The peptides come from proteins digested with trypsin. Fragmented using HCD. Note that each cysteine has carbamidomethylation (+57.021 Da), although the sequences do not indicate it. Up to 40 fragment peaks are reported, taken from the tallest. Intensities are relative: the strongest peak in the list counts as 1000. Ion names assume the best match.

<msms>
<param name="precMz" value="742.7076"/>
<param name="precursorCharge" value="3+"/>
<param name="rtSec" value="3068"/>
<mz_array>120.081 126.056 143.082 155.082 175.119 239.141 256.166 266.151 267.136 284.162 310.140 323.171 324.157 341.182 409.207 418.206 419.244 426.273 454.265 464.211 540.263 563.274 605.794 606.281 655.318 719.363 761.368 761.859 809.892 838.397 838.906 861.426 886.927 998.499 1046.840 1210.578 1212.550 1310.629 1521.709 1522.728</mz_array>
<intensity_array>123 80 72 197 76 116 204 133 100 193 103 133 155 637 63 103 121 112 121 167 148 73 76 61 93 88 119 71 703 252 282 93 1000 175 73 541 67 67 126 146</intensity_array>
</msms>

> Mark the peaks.
175.119	y1+ +R
419.244	y3+ +PF
719.363	y5+ +YH
861.426	y7+ +AA
998.499	y8+ +H
1210.578	y10+ +PD
605.794	y10++
655.318	y11++ +V
1521.709	y13+ +PD
761.368	y13++
809.892	y14++ +P
838.397	y15++ +G
886.927	y16++ +P
284.162	b2+ +[+42.0106]-QL
341.182	b3+ +G
454.265	b4+ +L
266.151	b2-H2O+
267.136	b2-NH3+
323.171	b3-H2O+
324.157	b3-NH3+
143.082	a1+
256.166	a2+
426.273	a4+
155.082	internal PG
310.140	internal PPD
409.207	internal PPDV
464.211	internal PGPPD
120.081	F immonium
838.906	y15++ isotope

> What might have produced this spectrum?
[+42.0106]-QLGLPGPPDVPDHAAYHPFR - confident

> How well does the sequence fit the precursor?
Calculated m/z: 742.7079; error: -0.4 ppm.

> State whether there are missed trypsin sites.
None present.